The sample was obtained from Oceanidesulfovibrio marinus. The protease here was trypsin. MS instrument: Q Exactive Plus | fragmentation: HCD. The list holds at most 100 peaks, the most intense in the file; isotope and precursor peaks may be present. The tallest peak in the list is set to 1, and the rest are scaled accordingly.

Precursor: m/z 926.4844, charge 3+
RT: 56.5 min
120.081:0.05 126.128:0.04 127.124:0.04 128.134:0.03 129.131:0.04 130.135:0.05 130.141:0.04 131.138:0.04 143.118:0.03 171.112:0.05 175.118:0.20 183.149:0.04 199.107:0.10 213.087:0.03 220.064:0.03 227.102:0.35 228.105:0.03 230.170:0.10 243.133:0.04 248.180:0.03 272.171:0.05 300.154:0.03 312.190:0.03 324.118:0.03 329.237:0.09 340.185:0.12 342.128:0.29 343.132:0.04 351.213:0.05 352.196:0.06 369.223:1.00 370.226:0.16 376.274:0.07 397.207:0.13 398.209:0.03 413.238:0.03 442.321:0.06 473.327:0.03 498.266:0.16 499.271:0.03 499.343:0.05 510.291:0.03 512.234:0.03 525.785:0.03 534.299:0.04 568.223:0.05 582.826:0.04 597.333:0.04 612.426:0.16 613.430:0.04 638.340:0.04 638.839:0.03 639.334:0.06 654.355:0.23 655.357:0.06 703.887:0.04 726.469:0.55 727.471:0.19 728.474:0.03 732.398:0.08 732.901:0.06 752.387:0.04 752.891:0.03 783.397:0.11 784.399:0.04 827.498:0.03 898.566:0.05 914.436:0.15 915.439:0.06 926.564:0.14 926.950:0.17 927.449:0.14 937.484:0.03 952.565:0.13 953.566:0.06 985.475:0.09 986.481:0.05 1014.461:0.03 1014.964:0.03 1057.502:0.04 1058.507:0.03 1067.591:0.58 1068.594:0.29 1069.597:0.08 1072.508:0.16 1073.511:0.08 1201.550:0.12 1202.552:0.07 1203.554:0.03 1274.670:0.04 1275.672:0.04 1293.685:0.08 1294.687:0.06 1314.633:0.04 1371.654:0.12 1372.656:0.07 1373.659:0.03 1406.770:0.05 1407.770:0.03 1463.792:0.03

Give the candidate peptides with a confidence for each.
[TMT6plex]-VLGLNPEDPELGLESAMEGVEPPR - 99%

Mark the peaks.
[(175.118, "y1"), (272.171, "y2"), (369.223, "y3"), (498.266, "y4"), (597.333, "y5"), (654.355, "y6"), (783.397, "y7"), (914.436, "y8"), (985.475, "y9"), (1072.508, "y10"), (1201.550, "y11"), (1314.633, "y12"), (1371.654, "y13"), (329.237, "b1"), (442.321, "b2"), (499.343, "b3"), (612.426, "b4"), (726.469, "b5"), (952.565, "b7"), (1067.591, "b8"), (1293.685, "b10"), (1406.770, "b11"), (1463.792, "b12"), (351.213, "y3-18"), (352.196, "y3-17"), (1275.672, "b10-18"), (143.118, "int LG-28"), (171.112, "int LG"), (199.107, "int PE-28"), (213.087, "int DP"), (227.102, "int PE"), (243.133, "int EL"), (300.154, "int ELG"), (324.118, "int PED-18"), (340.185, "int PEL"), (342.128, "int PED"), (397.207, "int PELG"), (413.238, "int ELGL"), (510.291, "int PELGL"), (568.223, "int PEDPE"), (639.334, "int PELGLE"), (230.170, "whole tag"), (126.128, "reporter ion"), (127.124, "reporter ion"), (128.134, "reporter ion"), (129.131, "reporter ion"), (130.135, "reporter ion"), (130.141, "reporter ion"), (131.138, "reporter ion"), (228.105, "int PE iso1"), (343.132, "int PED iso1"), (370.226, "y3 iso1"), (398.209, "int PELG iso1"), (499.271, "y4 iso1"), (613.430, "b4 iso1"), (655.357, "y6 iso1"), (727.471, "b5 iso1"), (728.474, "b5 iso2"), (784.399, "y7 iso1"), (915.439, "y8 iso1"), (953.566, "b7 iso1"), (986.481, "y9 iso1"), (1068.594, "b8 iso1"), (1069.597, "b8 iso2"), (1073.511, "y10 iso1"), (1202.552, "y11 iso1"), (1203.554, "y11 iso2"), (1294.687, "b10 iso1"), (1372.656, "y13 iso1"), (1373.659, "y13 iso2"), (1407.770, "b11 iso1")]

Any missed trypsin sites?
No missed sites.

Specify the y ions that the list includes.
y1, y2, y3, y4, y5, y6, y7, y8, y9, y10, y11, y12 and y13.

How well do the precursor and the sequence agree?
Expected m/z 926.4791; deviation +5.7 ppm.